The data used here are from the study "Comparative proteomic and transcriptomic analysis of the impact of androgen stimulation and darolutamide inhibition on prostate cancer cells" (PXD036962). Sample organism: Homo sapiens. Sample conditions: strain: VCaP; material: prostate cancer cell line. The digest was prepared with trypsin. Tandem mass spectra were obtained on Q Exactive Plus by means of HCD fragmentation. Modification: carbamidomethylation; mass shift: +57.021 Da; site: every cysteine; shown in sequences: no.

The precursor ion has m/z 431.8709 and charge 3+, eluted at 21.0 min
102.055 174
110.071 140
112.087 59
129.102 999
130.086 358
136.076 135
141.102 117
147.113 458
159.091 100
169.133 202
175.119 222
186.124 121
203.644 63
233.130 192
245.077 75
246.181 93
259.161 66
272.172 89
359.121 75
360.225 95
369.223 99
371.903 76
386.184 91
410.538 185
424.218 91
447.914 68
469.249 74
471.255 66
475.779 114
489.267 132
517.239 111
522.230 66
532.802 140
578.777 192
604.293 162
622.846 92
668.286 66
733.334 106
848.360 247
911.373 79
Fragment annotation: 147.113 -> y1, 246.181 -> y2, 360.225 -> y3, 489.267 -> y4, 604.293 -> y5, 733.334 -> y6, 848.360 -> y7, 517.239 -> y9++, 129.102 -> y1-H2O, 130.086 -> y1-NH3, 471.255 -> y4-H2O, 233.130 -> a2, 410.538 -> precursor-CH4SO+++, 359.121 -> internal DEN, 102.055 -> immonium E
Peptide matches: {"M[Oxidation]LGKDEDENVK": "confident"}
Mods: oxidation on M1; Monoisotopic mass: 1292.5918 Da; Precursor error: -0.7 ppm; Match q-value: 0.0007; Source protein: Nucleolar protein 14 (NOP14, P78316); Location: 297-307; Order not fixed by the main ion series: M1-L2, G3-K4